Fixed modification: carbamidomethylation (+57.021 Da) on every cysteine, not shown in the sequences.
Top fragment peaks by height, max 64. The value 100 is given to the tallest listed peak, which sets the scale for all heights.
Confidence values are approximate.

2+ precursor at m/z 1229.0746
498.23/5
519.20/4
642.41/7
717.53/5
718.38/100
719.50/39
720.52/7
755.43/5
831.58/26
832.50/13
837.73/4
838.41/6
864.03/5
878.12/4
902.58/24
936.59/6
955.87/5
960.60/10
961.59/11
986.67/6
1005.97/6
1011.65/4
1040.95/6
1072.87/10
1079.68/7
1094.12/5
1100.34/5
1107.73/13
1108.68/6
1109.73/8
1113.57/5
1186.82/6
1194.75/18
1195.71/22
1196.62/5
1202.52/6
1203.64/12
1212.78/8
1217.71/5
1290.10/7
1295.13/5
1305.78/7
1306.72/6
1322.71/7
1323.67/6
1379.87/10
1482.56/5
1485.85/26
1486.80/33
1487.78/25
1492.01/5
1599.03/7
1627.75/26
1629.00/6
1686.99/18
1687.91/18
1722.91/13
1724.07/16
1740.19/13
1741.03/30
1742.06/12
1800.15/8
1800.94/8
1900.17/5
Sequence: TNQDTVLSIYQSFELPEDDSR, 0.90
Mods: none; Monoisotopic mass: 2456.1343 Da; Error: +0.1 ppm; Intensity explained: 43%; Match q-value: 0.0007; Neutral mass: 2456.135 Da
Interpreted peaks: 642.41: b6-NH3+, 718.38: y6+, 719.50: y6+ isotope, 755.43: b7-NH3+, 831.58: y7+, 832.50: y7+ isotope, 960.60: y8+, 1107.73: y9+, 1108.68: y9+ isotope, 1194.75: y10+, 1305.78: y11-NH3+, 1306.72: y11-NH3+ isotope, 1322.71: y11+, 1323.67: y11+ isotope, 1485.85: y12+, 1722.91: b15-NH3+, 1724.07: b15-NH3+ isotope, 1740.19: b15+

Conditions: The biological source of the sample is Staphylococcus aureus subsp. aureus str. Newman. Experimental condition: strain: Newman; material: cells; medium: chemically defined medium without methionine; treatment: methionine addition after methionine deprivation; dose: 10 mM methionine. Peptides were produced with trypsin as the protease. Fragment masses are of low resolution, good to about 0.5 m/z.